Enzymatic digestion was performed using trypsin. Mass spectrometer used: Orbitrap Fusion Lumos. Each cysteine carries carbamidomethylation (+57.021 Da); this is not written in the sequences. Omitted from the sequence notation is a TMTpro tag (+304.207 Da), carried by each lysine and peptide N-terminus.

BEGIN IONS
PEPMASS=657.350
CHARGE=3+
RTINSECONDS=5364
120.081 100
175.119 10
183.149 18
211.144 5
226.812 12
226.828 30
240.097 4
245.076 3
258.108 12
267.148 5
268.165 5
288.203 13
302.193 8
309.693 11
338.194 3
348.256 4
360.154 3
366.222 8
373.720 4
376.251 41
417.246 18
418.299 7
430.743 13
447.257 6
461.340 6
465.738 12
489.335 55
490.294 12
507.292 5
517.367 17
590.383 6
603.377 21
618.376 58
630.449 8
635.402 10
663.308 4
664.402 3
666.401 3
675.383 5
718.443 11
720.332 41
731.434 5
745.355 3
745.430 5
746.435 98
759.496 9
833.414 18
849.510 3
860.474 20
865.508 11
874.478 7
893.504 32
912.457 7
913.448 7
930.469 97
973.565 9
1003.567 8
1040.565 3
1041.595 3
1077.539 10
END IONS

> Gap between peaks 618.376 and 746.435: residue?
A difference of 128.059 is observed; it matches glutamine (Q), residue mass 128.059.

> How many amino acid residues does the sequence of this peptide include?
The peptide is 14 residues long.

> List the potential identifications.
AIEQFFPIGMDEIR, probability 99%

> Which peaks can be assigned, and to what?
imm F = 120.08, y_1 = 175.12, internal PI-CO = 183.15, internal PI = 211.14, internal EQ-H2O = 240.10, internal DE = 245.08, internal EQ = 258.11, internal PIG = 268.17, y_2 = 288.20, a_1 = 348.26, b_1 = 376.25, y_3 = 417.25, a_2 = 461.34, y_8++ = 465.74, b_2 = 489.34, a_3 = 590.38, b_3 = 618.38, y_5 = 663.31, a_4 = 718.44, y_6 = 720.33, b_4 = 746.44, y_7 = 833.41, a_5 = 865.51, b_5 = 893.50, y_8-H2O = 912.46, y_8-NH3 = 913.45, y_8 = 930.47, b_6 = 1040.57, y_9 = 1077.54

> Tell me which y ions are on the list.
y1, y2, y3, y5, y6, y7, y8 and y9.

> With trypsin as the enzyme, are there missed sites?
No.

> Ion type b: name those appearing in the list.
b1, b2, b3, b4, b5 and b6.

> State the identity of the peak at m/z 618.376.
m/z 618.376 = b_3; the first 3 residues (AIE), charge 1+.